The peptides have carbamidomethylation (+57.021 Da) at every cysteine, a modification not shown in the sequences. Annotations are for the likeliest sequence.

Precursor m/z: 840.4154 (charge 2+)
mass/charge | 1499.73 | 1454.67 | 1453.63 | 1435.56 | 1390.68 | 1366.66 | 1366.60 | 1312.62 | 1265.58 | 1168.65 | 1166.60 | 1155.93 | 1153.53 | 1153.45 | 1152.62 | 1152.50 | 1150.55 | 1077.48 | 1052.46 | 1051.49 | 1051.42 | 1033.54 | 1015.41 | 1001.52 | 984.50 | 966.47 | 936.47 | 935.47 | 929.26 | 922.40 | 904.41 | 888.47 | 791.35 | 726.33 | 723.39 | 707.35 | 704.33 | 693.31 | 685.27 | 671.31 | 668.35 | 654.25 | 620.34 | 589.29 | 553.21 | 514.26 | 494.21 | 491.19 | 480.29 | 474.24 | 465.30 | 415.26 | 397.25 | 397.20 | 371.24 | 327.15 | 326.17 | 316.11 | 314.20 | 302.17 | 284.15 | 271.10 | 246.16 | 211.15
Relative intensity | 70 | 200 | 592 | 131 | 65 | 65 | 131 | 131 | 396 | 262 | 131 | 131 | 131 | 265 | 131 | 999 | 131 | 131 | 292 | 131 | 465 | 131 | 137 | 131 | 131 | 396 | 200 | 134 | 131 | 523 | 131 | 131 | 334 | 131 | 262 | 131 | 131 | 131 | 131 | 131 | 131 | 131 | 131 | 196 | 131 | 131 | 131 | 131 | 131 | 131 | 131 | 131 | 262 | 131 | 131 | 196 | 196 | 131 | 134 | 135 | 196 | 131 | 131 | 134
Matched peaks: 246.16 y2 +AR, 589.29 y5 +DDI, 704.33 y6 +D, 791.35 y7 +S, 922.40 y8 +M, 1051.42 y9 +E, 1152.50 y10 +T, 1265.58 y11 +L, 1366.60 y12 +T, 1453.63 y13 +S, 314.20 b3 +LIS, 415.26 b4 +T
Top candidate: LISTLTEMSDDDIAR (99%)
Molecular formula: C69H118N18O28S
Share of listed intensity explained: 34%
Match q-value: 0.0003
Stretches of unproven order: D11-I13, A14-R15

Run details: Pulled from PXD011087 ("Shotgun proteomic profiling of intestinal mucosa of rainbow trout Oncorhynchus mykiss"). This one is from Oncorhynchus mykiss. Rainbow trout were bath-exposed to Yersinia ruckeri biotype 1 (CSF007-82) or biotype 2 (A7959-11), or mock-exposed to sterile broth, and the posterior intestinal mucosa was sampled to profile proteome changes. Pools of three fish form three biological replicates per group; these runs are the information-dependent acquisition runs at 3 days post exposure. Sample conditions: material: posterior intestinal mucosa; treatment: Yersinia ruckeri biotype 2 (A7959-11) bath exposure; time: 3 days post exposure; extract: FASP tryptic digest. Enzyme used for proteolysis: trypsin. Acquired on TripleTOF 5600.